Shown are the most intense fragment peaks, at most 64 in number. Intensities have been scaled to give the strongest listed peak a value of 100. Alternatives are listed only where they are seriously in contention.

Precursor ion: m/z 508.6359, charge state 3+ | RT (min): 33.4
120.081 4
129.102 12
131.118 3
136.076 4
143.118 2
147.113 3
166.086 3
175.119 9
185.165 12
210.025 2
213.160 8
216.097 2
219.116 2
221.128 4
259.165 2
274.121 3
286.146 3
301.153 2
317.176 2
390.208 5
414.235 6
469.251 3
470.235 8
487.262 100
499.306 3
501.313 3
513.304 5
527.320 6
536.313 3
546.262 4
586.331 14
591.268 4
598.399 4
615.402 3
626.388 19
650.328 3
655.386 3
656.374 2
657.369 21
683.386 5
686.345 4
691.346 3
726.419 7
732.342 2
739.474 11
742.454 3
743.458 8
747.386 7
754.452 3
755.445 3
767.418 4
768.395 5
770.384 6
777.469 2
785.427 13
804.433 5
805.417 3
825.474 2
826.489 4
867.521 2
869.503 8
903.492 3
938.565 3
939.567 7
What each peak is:
175.12: y1
390.21: y3
487.26: y4
586.33: y5
657.37: y6
785.43: y7
656.37: y12^2+
213.16: b2
513.30: b5
626.39: b6
739.47: b7
938.57: b9
469.25: y4-18
470.24: y4-17
767.42: y7-18
768.40: y7-17
185.17: a2
216.10: int(SQ)
301.15: int(KGD)
414.24: int(KGDI)
Putative peptide: IVKGDIIQAVPSQR
Posterior probability: 0.99
Alternative assignments: -
Molecular formula: C67H118N20O20
Bond coverage: 9 of 13
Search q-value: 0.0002
Protein: Anthranilate synthase (SMACR_08688, A0A8S8ZG58)
Cleavage: one end was not made by the enzyme

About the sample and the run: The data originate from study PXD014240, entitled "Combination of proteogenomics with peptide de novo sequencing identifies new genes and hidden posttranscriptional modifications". Species: Sordaria macrospora. Experimental condition: strain: R19027 (wild type); genotype: wild type; genome: PRJNA391581; material: mycelium; time: 7 days; medium: BMM liquid medium; method: trypsin digestion, pH 8. Cleaved with trypsin.